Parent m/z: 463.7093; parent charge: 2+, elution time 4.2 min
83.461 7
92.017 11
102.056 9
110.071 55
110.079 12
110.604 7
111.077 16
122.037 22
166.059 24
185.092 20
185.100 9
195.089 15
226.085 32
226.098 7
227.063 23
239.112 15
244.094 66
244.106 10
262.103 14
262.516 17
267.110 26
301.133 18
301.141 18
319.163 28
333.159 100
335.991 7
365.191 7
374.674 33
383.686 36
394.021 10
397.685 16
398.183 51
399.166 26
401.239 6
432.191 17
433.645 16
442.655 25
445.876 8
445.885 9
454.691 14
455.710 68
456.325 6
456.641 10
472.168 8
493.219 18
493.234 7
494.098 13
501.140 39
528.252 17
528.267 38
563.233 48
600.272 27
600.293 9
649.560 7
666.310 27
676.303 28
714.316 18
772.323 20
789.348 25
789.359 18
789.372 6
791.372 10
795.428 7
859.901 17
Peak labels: 333.159 [b6(2+)]; 244.094 [y2-H2O]; 110.071 [imm H]; 399.166 [y3]; 789.348 [y7]; 772.323 [y7-NH3]; 714.316 [y6-H2O]; 528.252 [b5]; 397.685 [b7(2+)]; 195.089 [b2]; 262.103 [y2]; 102.056 [imm E]; 365.191 [b4]
Peptide matches:
1. HGGLYHEN, near certain, 98%
Molecular formula: C40H55N13O13; Calculated mass: 925.4042 Da; Bond coverage: 6 of 7; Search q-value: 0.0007; Protein match: Complement factor H (CFH, P08603); Organism: Homo sapiens; Neutral mass: 925.404 Da; Stretches of unproven order: G3-L4

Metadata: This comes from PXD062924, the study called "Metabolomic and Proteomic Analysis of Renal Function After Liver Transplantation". The sample was sourced from Homo sapiens. Recorded for this sample: run type: pooled QC; method: iterative MS/MS, 4 µl injection, HSA/immunoglobulin depleted. The protein sample was treated with trypsin for digestion. Note that fragmentation was by CID.